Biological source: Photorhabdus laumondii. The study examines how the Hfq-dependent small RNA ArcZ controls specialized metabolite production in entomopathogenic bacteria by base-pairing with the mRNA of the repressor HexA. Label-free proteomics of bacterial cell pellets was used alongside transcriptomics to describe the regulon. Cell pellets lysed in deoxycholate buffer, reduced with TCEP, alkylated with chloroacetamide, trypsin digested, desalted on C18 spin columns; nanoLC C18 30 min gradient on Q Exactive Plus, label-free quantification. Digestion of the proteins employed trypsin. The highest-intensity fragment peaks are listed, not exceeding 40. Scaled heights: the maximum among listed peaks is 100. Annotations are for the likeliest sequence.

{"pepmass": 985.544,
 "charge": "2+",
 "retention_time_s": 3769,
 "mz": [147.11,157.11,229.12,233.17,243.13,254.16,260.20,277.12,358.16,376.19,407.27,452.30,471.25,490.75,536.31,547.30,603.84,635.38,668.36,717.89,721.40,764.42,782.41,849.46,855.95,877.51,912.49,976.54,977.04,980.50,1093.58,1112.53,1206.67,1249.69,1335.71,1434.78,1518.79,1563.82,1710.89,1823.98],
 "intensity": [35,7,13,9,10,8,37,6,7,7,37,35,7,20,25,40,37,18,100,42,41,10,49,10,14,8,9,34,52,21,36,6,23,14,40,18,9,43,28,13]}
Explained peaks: {"y1": 147.11, "int. EV": 229.12, "int. LE": 243.13, "b2": 254.16, "y2": 260.20, "int. EF": 277.12, "int. EVE": 358.16, "int. VEF": 376.19, "y3": 407.27, "b4": 452.30, "int. LEVE": 471.25, "b9^2": 490.75, "y4": 536.31, "b10^2": 547.30, "b11^2": 603.84, "y5": 635.38, "b12^2": 668.36, "b13^2": 717.89, "b7": 721.40, "y6": 764.42, "b14^2": 782.41, "b8": 849.46, "b15^2": 855.95, "y7": 877.51, "b16^2": 912.49, "prec-18^2": 976.54, "prec-17^2": 977.04, "b9": 980.50, "b10": 1093.58, "b11": 1206.67, "y10": 1249.69, "b12": 1335.71, "b13": 1434.78, "y13": 1518.79, "b14": 1563.82, "b15": 1710.89, "b16": 1823.98}
Interpretation: RPVVPGDQMILEVEFIK
P(correct): 0.99
Alternative assignments: none
Modified residues: none | Calculated monoisotopic mass: 1969.0707 Da | Matched intensity: 98% | Backbone bonds with an ion: 12 of 16 | Organism: Photorhabdus laumondii | Precursor neutral mass: 1969.073 Da